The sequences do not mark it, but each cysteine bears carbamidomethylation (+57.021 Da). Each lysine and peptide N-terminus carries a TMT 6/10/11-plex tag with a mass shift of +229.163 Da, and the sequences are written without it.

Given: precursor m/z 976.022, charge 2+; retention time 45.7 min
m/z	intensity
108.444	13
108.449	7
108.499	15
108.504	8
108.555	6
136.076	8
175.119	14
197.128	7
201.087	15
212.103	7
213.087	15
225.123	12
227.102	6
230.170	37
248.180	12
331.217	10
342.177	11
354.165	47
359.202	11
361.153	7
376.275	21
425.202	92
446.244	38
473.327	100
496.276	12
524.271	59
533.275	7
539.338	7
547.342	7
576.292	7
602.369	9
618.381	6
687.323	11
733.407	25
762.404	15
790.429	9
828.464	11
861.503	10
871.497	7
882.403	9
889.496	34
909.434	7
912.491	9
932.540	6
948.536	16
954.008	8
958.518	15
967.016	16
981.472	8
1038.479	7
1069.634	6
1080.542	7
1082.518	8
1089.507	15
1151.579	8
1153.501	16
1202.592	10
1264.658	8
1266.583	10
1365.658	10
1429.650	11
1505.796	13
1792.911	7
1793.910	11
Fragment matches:
imm. Y: 136.08
y1: 175.12
tag ion: 230.17
b1: 331.22
y3-NH3: 342.18
y3: 359.20
b2: 446.24
b3: 533.28
y8: 871.50
b6: 882.40
precursor-H2O²⁺: 967.02
b7: 981.47
y10: 1069.63
b8: 1080.54
b9: 1151.58
b10: 1264.66
y14: 1505.80
Suggested sequence: TDSGYEVVAIITNPSR, very high
PTMs: only the fixed ones
Intensity explained: 22%
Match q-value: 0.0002
Protein: Molybdenum-pterin-binding protein (DQK91_11315, A0A6P1ZGM8)

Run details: The specimen is from Oceanidesulfovibrio marinus. Sample conditions: run type: fraction series; strain: CS1; material: cells. The sample was digested using trypsin. MS2 spectra: HCD, acquired on Q Exactive Plus.